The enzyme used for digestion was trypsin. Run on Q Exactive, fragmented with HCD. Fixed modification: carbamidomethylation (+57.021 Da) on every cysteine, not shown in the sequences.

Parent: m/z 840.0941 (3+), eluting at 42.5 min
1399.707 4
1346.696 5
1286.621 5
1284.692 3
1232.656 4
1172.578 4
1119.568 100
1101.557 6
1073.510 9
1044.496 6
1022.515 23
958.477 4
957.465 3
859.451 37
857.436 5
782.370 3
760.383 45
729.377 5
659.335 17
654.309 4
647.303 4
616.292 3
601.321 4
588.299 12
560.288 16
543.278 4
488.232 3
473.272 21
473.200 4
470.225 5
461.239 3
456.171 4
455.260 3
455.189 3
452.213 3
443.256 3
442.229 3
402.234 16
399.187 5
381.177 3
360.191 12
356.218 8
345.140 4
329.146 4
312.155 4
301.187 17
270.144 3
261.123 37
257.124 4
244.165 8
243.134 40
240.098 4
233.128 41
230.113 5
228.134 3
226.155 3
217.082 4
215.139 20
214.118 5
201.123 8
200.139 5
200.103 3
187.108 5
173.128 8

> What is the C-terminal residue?
Lysine (K)

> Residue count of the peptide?
24 residues.

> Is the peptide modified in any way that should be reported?
Nope.

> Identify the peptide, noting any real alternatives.
IELSSAQQTDVNLPYVTADATGPK
P(correct): 99%

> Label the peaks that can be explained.
int(LS-CO) 173.128 | int(AQ) 200.103 | int(LS) 201.123 | int(VN) 214.118 | a2 215.139 | int(TD) 217.082 | y2-H2O 226.155 | y5-H2O^2 228.134 | int(QT) 230.113 | int(PY-CO) 233.128 | b2 243.134 | y2 244.165 | int(QQ) 257.124 | int(PY) 261.123 | y3 301.187 | int(DVN) 329.146 | int(QTD) 345.140 | b3 356.218 | int(PYV) 360.191 | y4 402.234 | int(DVNL) 442.229 | y5-H2O 455.260 | int(PYVT) 461.239 | int(QQTD) 473.200 | y5 473.272 | y11^2 560.288 | y6 588.299 | b6 601.321 | int(PYVTAD) 647.303 | y7 659.335 | b7 729.377 | y8 760.383 | b8 857.436 | y9 859.451 | b9 958.477 | y10 1022.515 | b10 1073.510 | y11-H2O 1101.557 | y11 1119.568 | b11 1172.578 | y12 1232.656 | b12 1286.621 | y13 1346.696 | b13 1399.707